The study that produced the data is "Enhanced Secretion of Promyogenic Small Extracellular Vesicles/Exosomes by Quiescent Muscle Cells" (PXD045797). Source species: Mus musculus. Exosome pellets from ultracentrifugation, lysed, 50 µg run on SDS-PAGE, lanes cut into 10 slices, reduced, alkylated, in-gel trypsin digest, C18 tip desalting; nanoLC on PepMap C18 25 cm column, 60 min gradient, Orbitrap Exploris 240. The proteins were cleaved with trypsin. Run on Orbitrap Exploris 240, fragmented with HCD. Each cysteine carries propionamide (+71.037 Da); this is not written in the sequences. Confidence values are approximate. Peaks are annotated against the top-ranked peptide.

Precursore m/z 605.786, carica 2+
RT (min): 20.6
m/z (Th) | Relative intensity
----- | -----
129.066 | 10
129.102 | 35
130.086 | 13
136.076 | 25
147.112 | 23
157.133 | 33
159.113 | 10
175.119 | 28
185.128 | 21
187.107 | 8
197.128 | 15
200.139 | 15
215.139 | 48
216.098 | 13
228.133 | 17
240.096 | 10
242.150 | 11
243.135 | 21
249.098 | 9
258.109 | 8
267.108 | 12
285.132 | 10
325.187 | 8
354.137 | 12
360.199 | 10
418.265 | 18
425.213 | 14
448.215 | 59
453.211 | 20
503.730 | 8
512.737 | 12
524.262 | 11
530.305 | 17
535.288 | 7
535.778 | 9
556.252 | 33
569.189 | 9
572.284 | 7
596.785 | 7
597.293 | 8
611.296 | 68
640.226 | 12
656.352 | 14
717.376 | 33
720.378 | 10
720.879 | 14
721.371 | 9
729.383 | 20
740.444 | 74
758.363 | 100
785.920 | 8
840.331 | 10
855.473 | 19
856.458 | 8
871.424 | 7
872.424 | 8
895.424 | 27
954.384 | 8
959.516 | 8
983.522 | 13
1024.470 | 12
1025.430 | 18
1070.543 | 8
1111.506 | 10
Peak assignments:
ion	m/z
y1	175.12
y4	524.26
y5	611.30
y6	758.36
y7	895.42
y7^2+	448.22
y8	1024.47
y8^2+	512.74
y9	1111.51
y9^2+	556.25
b2	187.11
b4	453.21
y8-H2O^2+	503.73
a2	159.11
a4	425.21
p-H2O^2+	596.79
ID: VSEHFSAMFR
Match confidence: firm
Modifications: none
Chemical formula: C54H79N15O15S
Theoretical neutral mass: 1209.5601 Da
Intensity explained: 36%
Organism: Mus musculus
Observed mass: 1209.557 Da